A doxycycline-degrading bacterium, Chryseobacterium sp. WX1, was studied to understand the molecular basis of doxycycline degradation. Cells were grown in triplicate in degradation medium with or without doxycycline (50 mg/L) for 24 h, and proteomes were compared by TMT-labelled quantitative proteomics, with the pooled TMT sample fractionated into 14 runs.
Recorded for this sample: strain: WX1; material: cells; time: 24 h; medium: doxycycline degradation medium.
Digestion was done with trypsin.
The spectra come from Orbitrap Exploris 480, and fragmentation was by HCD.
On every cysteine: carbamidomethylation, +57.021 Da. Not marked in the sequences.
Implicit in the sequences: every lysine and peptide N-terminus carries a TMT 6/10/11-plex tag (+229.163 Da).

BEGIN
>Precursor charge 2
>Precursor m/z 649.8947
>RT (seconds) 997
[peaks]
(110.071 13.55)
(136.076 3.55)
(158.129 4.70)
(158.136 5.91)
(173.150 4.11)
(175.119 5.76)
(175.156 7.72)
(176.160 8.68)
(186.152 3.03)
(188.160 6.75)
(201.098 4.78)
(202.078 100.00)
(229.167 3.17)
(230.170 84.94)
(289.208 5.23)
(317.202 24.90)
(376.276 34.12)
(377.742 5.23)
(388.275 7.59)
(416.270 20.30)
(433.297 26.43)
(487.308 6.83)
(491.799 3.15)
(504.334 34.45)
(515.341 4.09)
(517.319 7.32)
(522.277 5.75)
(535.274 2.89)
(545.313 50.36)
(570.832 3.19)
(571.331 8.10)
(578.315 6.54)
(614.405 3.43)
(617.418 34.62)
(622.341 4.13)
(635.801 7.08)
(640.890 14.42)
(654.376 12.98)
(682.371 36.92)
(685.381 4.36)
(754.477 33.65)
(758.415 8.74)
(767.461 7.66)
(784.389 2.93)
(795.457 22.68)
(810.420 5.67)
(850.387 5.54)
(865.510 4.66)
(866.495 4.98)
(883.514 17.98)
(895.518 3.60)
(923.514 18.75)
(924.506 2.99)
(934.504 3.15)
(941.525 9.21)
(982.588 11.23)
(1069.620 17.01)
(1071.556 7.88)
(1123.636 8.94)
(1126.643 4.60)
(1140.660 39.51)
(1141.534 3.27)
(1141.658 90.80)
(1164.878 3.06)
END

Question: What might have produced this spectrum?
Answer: SVEHLQK (prob. 0.99)

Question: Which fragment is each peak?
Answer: y(1) at 376.276 | y(2) at 504.334 | y(3) at 617.418 | y(4) at 754.477 | y(4)++ at 377.742 | y(5) at 883.514 | y(6) at 982.588 | y(6)++ at 491.799 | b(1) at 317.202 | b(2) at 416.270 | b(3) at 545.313 | b(4) at 682.371 | b(5) at 795.457 | b(6) at 923.514 | y(2)-NH3 at 487.308 | y(5)-H2O at 865.510 | y(5)-NH3 at 866.495 | a(1) at 289.208 | a(2) at 388.275 | a(3) at 517.319 | a(4) at 654.376 | a(5) at 767.461 | a(6) at 895.518 | precursor-H2O++ at 640.890 | imm(H) at 110.071 | intact tag at 230.170

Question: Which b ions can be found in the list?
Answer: b1, b2, b3, b4, b5 and b6.